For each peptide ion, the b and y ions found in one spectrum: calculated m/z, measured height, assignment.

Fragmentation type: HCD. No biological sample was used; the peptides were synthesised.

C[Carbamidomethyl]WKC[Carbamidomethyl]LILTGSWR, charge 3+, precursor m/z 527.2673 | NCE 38
175.119	346	y1
318.125	43	b4++
347.117	135	b2
374.667	31	b5++
448.230	112	y3
475.212	60	b3
505.252	540	y4
606.299	999	y5
635.243	175	b4
719.383	826	y6
748.327	280	b5
832.468	75	y7
861.411	121	b6

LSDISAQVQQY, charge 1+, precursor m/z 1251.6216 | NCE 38
182.081	148	y1
201.123	456	b2
310.140	64	y2
316.150	999	b3
429.234	108	b4
438.198	195	y3
516.266	72	b5
587.304	100	b6
715.362	58	b7
814.430	15	b8

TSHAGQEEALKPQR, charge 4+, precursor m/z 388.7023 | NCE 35
175.119	197	y1
200.619	36	y3++
264.666	136	y4++
303.178	26	y2
321.208	39	y5++
326.146	77	b3
356.727	140	y6++
397.183	37	b4
400.230	999	y3
421.248	103	y7++
454.204	35	b5
455.241	26	y12+++
485.769	41	y8++
528.325	261	y4
578.309	35	y10++
582.263	76	b6
613.828	31	y11++
641.409	97	y5
712.446	88	y6

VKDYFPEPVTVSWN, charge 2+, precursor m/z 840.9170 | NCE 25
133.061	234	y1
228.171	84	b2
319.140	810	y2
343.198	86	b3
406.172	614	y3
488.742	31	b8++
505.241	153	y4
506.261	231	b4
538.277	27	b9++
588.800	83	b10++
606.288	305	y5
638.335	59	b11++
653.329	999	b5
681.851	187	b12++
705.357	29	y6
750.382	64	b6
774.890	132	b13++
802.409	672	y7
879.425	699	b7
931.452	49	y8
976.477	37	b8
1028.505	697	y9
1075.546	521	b9
1175.573	154	y10
1176.594	292	b10
1275.662	752	b11
1338.636	15	y11
1362.694	599	b12
1453.663	22	y12
1548.773	72	b13

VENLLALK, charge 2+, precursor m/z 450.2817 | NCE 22
147.113	74	y1
229.118	506	b2
260.197	74	y2
331.234	135	y3
343.161	84	b3
400.747	15	y7++
444.318	149	y4
456.245	54	b4
557.402	96	y5
569.329	30	b5
640.366	17	b6
671.445	999	y6
753.451	10	b7
800.488	387	y7

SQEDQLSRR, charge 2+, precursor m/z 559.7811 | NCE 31
175.119	279	y1
216.098	303	b2
330.201	999	y5++
345.140	54	b3
387.714	251	y6++
418.252	36	y3
452.236	77	y7++
460.167	38	b4
516.265	52	y8++
531.336	35	y4
659.395	75	y5
701.310	14	b6
774.422	31	y6
903.464	47	y7
944.443	143	b8

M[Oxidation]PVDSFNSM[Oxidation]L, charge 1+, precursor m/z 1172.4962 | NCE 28
245.095	461	b2
279.137	415	y2
344.164	999	b3
366.169	456	y3
459.191	805	b4
480.212	552	y4
546.223	926	b5
627.281	494	y5
693.291	709	b6
714.313	541	y6
807.334	909	b7
829.340	444	y7
894.366	838	b8
928.408	157	y8
1025.461	624	y9
1041.402	312	b9

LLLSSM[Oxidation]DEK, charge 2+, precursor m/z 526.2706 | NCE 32
147.113	83	y1
227.175	665	b2
276.155	67	y2
340.259	38	b3
391.182	50	y3
413.187	46	y7++
469.729	19	y8++
538.218	25	y4
625.250	163	y5
712.282	624	y6
825.366	999	y7
938.450	156	y8

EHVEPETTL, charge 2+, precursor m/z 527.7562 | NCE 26
132.102	608	y1
233.150	999	y2
267.109	252	b2
296.640	24	b5++
334.197	86	y3
361.161	33	b6++
366.177	172	b3
411.685	133	b7++
462.209	57	b8++
495.220	677	b4
560.293	210	y5
592.273	54	b5
721.315	509	b6
822.363	687	b7
923.411	555	b8